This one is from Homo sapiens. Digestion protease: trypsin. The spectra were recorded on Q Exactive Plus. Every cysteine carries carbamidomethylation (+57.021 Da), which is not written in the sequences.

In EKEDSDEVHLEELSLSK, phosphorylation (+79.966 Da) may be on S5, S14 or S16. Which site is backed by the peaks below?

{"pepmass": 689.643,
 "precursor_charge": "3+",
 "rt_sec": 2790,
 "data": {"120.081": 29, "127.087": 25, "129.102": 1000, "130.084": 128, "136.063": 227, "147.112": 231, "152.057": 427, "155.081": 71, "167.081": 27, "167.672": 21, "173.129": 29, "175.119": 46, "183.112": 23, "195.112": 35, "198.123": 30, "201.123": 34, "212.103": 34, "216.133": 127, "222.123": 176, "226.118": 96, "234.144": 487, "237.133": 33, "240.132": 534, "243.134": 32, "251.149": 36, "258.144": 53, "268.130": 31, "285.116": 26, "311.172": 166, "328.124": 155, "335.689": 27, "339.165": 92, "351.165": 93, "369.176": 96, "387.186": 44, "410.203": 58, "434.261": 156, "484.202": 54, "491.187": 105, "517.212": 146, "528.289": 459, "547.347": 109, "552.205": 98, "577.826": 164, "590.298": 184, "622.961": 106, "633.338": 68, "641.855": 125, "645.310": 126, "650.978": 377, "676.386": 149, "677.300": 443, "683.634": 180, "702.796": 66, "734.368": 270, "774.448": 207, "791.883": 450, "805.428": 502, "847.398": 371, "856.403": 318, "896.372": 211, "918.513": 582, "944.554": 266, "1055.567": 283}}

y9++ at 528.289, y7 at 805.428 and y8 at 918.513: consistent with S5, not with S14. Fits S5, not S16: y2 at 234.144, y7 at 805.428 and y8 at 918.513. The modification is on S5: EKEDS[Phospho]DEVHLEELSLSK.

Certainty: 99%
Annotated peaks:
147.112  y1
234.144  y2
434.261  y4
547.347  y5
676.386  y6
805.428  y7
918.513  y8
1055.567  y9
528.289  y9++
577.826  y10++
258.144  b2
387.186  b3
129.102  y1-H2O
216.133  y2-H2O
633.338  y11-H2O++
734.368  y13-H3PO4++
791.883  y14-H3PO4++
856.403  y15-H3PO4++
240.132  b2-H2O
369.176  b3-H2O
484.202  b4-H2O
683.634  precursor-H2O+++
173.129  LS-CO internal
183.112  LS-H2O internal
201.123  LS internal
237.133  VH internal
243.134  LE internal
251.149  HL internal